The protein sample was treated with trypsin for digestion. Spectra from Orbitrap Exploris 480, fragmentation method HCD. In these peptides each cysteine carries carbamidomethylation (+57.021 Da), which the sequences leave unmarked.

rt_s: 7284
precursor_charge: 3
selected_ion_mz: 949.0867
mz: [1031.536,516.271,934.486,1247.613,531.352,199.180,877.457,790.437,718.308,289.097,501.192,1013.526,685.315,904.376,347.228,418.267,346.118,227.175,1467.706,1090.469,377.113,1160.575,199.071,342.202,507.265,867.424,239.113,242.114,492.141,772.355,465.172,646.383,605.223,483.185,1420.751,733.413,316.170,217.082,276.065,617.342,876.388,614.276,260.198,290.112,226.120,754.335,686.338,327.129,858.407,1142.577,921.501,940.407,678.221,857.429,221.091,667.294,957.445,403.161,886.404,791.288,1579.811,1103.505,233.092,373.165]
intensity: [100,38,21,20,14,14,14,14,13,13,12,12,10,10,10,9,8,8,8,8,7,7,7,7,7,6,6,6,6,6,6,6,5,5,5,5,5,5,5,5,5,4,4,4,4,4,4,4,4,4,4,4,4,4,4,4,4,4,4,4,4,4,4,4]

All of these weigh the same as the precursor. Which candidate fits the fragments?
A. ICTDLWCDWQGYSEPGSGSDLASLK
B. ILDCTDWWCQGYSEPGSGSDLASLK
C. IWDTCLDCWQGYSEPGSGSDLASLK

The answer is B.

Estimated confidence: 99%
Explained peaks: y2 (260.198), y3 (347.228), y4 (418.267), y5 (531.352), y6 (646.383), y7 (733.413), y8 (790.437), y9 (877.457), y10 (934.486), y11 (1031.536), y11(2+) (516.271), y12 (1160.575), y13 (1247.613), y15 (1467.706), b2 (227.175), b3 (342.202), b6 (718.308), b7 (904.376), b8 (1090.469), y11-H2O (1013.526), y11-H2O(2+) (507.265), y12-H2O (1142.577), a2 (199.180), a7 (876.388), int(TD-H2O) (199.071), int(TD) (217.082), int(GY) (221.091), int(PGS) (242.114), int(DC) (276.065), int(CQ) (289.097), int(CQG) (346.118), int(WW) (373.165), int(DCT) (377.113), int(TDW) (403.161), int(DCTD) (492.141), int(PGSGSD) (501.192)